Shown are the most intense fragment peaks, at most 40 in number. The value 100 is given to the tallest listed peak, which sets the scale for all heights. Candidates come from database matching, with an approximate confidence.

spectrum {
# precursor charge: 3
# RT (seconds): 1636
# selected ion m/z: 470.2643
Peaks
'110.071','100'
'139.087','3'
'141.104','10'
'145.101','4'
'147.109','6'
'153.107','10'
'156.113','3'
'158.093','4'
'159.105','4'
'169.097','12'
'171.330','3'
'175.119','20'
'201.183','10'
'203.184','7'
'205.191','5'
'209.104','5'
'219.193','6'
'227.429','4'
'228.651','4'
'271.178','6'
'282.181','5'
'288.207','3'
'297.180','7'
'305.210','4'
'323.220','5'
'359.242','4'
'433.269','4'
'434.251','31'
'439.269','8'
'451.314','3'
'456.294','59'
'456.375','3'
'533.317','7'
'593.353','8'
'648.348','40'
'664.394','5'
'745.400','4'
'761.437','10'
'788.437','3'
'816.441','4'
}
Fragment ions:
175.119 → y1+
288.207 → y2+
359.242 → y3+
456.294 → y4+
228.651 → y4++
593.353 → y5+
297.180 → y5++
664.394 → y6+
761.437 → y7+
434.251 → b1+
533.317 → b2+
648.348 → b3+
745.400 → b4+
816.441 → b5+
158.093 → y1-NH3+
271.178 → y2-NH3+
439.269 → y4-NH3+
141.104 → internal-PA-CO
169.097 → internal-PA
209.104 → internal-AH
282.181 → internal-PAL
110.071 → Imm-H
305.210 → cleaved tag
Ranking: {"[iTRAQ8plex]-EVDPAHPALR": "very high, 99%"}
PTMs: an iTRAQ 8-plex tag on the N-terminus
Calculated monoisotopic mass: 1407.7777 Da
Intensity explained: 81%
Bonds covered: 9 of 9
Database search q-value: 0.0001
Observed mass: 1407.771 Da

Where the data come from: Species of origin: Capra hircus. Sample details: strain: Anhui white goat; material: ovary; itraq mix: prepubertal and pubertal ovaries. The protease used was trypsin. What were the spectra measured on? Q Exactive HF.